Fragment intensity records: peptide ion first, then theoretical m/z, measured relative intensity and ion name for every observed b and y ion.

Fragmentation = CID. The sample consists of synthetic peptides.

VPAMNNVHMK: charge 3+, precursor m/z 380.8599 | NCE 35
147.113 [1%][y1] 197.128 [3%][b2] 208.110 [1%][y3 2+] 257.644 [1%][y4 2+] 268.166 [1%][b3] 278.153 [2%][y2]
314.665 [1%][y5 2+] 371.687 [9%][y6 2+] 399.206 [1%][b4] 415.212 [5%][y3] 432.213 [2%][b8 2+] 437.207 [2%][y7 2+]
472.726 [24%][y8 2+] 497.733 [2%][b9 2+] 513.249 [4%][b5] 514.281 [2%][y4] 521.252 [100%][y9 2+] 627.292 [3%][b6]
628.324 [1%][y5] 726.360 [1%][b7] 742.366 [1%][y6] 863.419 [1%][b8] 873.407 [1%][y7] 944.444 [1%][y8]

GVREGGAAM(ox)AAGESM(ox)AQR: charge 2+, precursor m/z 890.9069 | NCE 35
303.178 [9%][y2] 313.198 [8%][b3] 374.215 [8%][y3] 423.200 [11%][b9 2+] 442.241 [44%][b4] 499.262 [6%][b5]
521.250 [25%][y4] 556.284 [6%][b6] 608.282 [89%][y5] 627.321 [10%][b7] 641.779 [5%][y13 2+] 670.290 [10%][y14 2+]
698.358 [16%][b8] 704.303 [2%][b15 2+] 734.811 [9%][y15 2+] 737.325 [2%][y6] 739.822 [9%][b16 2+] 794.346 [28%][y7]
803.851 [9%][b17 2+] 812.862 [42%][y16 2+] 845.393 [81%][b9] 862.396 [8%][y17 2+] 865.383 [34%][y8] 916.431 [8%][b10]
936.420 [16%][y9] 987.468 [26%][b11] 1044.489 [13%][b12] 1083.456 [18%][y10] 1154.493 [7%][y11] 1173.532 [100%][b13]
1225.530 [8%][y12] 1260.564 [10%][b14] 1282.551 [7%][y13] 1339.573 [38%][y14] 1468.615 [2%][y15] 1478.636 [19%][b16]
1606.695 [21%][b17] 1624.717 [5%][y16]

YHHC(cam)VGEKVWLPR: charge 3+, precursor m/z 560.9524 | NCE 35
175.119 [4%][y1] 193.132 [1%][y3 2+] 272.172 [2%][y2] 286.171 [1%][y4 2+] 299.613 [1%][b4 2+] 301.130 [28%][b2]
335.705 [1%][y5 2+] 349.147 [1%][b5 2+] 385.256 [4%][y3] 399.753 [3%][y6 2+] 438.188 [3%][b3] 442.179 [1%][b7 2+]
464.274 [1%][y7 2+] 492.785 [2%][y8 2+] 542.319 [4%][y9 2+] 555.761 [6%][b9 2+] 571.335 [13%][y4] 598.219 [1%][b4]
622.334 [8%][y10 2+] 648.801 [2%][b10 2+] 670.404 [7%][y5] 690.864 [100%][y11 2+] 697.287 [2%][b5] 705.343 [3%][b11 2+]
753.869 [1%][b12 2+] 754.309 [1%][b6] 759.393 [1%][y12 2+] 798.498 [1%][y6] 883.352 [3%][b7] 927.541 [1%][y7]
984.562 [1%][y8] 1011.447 [1%][b8] 1083.631 [1%][y9] 1110.515 [1%][b9] 1243.662 [1%][y10] 1296.594 [1%][b10]

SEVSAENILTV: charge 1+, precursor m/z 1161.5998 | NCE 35
332.218 [1%][y3] 403.182 [1%][b4] 445.302 [1%][y4] 474.219 [1%][b5] 559.345 [4%][y5] 603.262 [4%][b6]
688.388 [3%][y6] 717.305 [10%][b7] 759.425 [3%][y7] 830.389 [100%][b8] 846.457 [4%][y8] 943.473 [73%][b9]
945.525 [8%][y9] 1044.521 [74%][b10] 1074.568 [1%][y10]

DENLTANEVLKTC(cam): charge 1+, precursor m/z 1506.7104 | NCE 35
472.204 [2%][b4] 521.275 [11%][y4] 573.251 [3%][b5] 620.344 [8%][y5] 644.289 [4%][b6] 749.386 [6%][y6]
758.332 [2%][b7] 863.429 [14%][y7] 887.374 [26%][b8] 934.466 [19%][y8] 986.443 [23%][b9] 1035.514 [11%][y9]
1099.527 [24%][b10] 1148.598 [6%][y10] 1227.622 [6%][b11] 1262.641 [18%][y11] 1328.669 [100%][b12] 1391.683 [44%][y12]

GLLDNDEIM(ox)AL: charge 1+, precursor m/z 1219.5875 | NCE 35
463.258 [9%][y4] 592.301 [7%][y5] 628.294 [3%][b6] 707.328 [8%][y6] 757.336 [21%][b7] 821.371 [4%][y7]
870.420 [76%][b8] 936.398 [18%][y8] 1017.456 [65%][b9] 1049.482 [18%][y9] 1088.493 [100%][b10] 1162.566 [8%][y10]

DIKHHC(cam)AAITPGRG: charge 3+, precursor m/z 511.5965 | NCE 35
193.611 [3%][y4 2+] 229.118 [8%][b2] 232.140 [8%][y2] 244.135 [4%][y5 2+] 289.162 [8%][y3] 316.169 [2%][b5 2+]
336.195 [1%][y7 2+] 357.213 [6%][b3] 386.215 [94%][y4] 396.185 [19%][b6 2+] 431.703 [67%][b7 2+] 451.729 [28%][y9 2+]
467.222 [100%][b8 2+] 487.262 [98%][y5] 494.272 [79%][b4] 520.259 [35%][y10 2+] 523.764 [56%][b9 2+] 574.287 [59%][b10 2+]
588.788 [37%][y11 2+] 600.346 [62%][y6] 631.331 [18%][b5] 652.836 [50%][y12 2+] 671.383 [45%][y7] 709.378 [3%][y13 2+]
729.375 [5%][b13 2+] 742.421 [23%][y8] 791.362 [7%][b6] 862.399 [3%][b7] 902.451 [6%][y9] 933.436 [3%][b8]
1039.510 [2%][y10] 1046.520 [1%][b9] 1147.568 [1%][b10]

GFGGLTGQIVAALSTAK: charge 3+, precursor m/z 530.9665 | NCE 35
160.102 [1%][y3 2+] 205.097 [2%][b2] 218.150 [1%][y2] 260.160 [3%][y5 2+] 262.119 [3%][b3] 295.679 [2%][y6 2+]
319.140 [6%][b4] 319.198 [6%][y3] 331.198 [9%][y7 2+] 380.732 [12%][y8 2+] 406.230 [17%][y4] 432.224 [6%][b5]
437.274 [6%][y9 2+] 501.303 [16%][y10 2+] 519.314 [100%][y5] 580.338 [3%][y12 2+] 590.293 [25%][b7] 590.351 [25%][y6]
636.880 [7%][y13 2+] 661.388 [45%][y7] 665.390 [4%][y14 2+] 718.352 [4%][b8] 760.456 [5%][y8] 767.435 [1%][y16 2+]
831.436 [4%][b9] 873.540 [1%][y9] 930.504 [4%][b10] 1001.541 [1%][b11] 1001.599 [1%][y10] 1072.579 [1%][b12]

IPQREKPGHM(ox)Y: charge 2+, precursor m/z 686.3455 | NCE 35
211.144 [1%][b2] 329.117 [7%][y2] 439.197 [5%][y7 2+] 466.175 [15%][y3] 495.304 [2%][b4] 517.248 [3%][y8 2+]
522.291 [26%][b9 2+] 523.197 [6%][y4] 581.277 [4%][y9 2+] 595.809 [45%][b10 2+] 620.250 [84%][y5] 624.346 [12%][b5]
629.803 [35%][y10 2+] 748.345 [4%][y6] 752.441 [100%][b6] 849.494 [2%][b7] 877.387 [2%][y7] 906.516 [6%][b8]
1033.488 [2%][y8] 1043.574 [10%][b9] 1161.547 [1%][y9]

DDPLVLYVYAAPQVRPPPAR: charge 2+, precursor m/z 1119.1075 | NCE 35
328.114 [2%][b3] 343.209 [1%][y3] 440.262 [5%][y4] 441.198 [11%][b4] 537.314 [100%][y5] 540.266 [17%][b5]
544.820 [3%][y10 2+] 580.338 [6%][y11 2+] 653.350 [22%][b6] 661.870 [14%][y12 2+] 693.415 [6%][y6] 711.404 [11%][y13 2+]
792.936 [24%][y14 2+] 816.414 [22%][b7] 849.478 [28%][y15 2+] 899.480 [15%][b16 2+] 915.482 [22%][b8] 920.542 [6%][y8]
948.007 [1%][b17 2+] 955.554 [7%][y17 2+] 996.533 [17%][b18 2+] 1017.595 [39%][y9] 1078.546 [23%][b9] 1088.632 [38%][y10]
1149.583 [16%][b10] 1159.669 [14%][y11] 1220.620 [12%][b11] 1317.672 [2%][b12] 1322.733 [16%][y12] 1421.801 [14%][y13]
1445.731 [1%][b13] 1544.800 [3%][b14] 1584.865 [9%][y14] 1697.949 [4%][y15] 1700.901 [47%][b15] 1797.017 [1%][y16]
1895.006 [1%][b17] 1910.101 [1%][y17] 1992.059 [1%][b18]

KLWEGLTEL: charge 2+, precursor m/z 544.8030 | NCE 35
242.186 [8%][b2] 261.145 [13%][y2] 279.158 [1%][b4 2+] 362.192 [52%][y3] 364.211 [1%][b6 2+] 414.734 [5%][b7 2+]
428.266 [28%][b3] 475.276 [3%][y4] 479.256 [40%][b8 2+] 532.298 [20%][y5] 557.308 [22%][b4] 614.330 [4%][b5]
661.340 [28%][y6] 727.414 [100%][b6] 828.461 [53%][b7] 847.420 [13%][y7] 957.504 [88%][b8] 960.504 [1%][y8]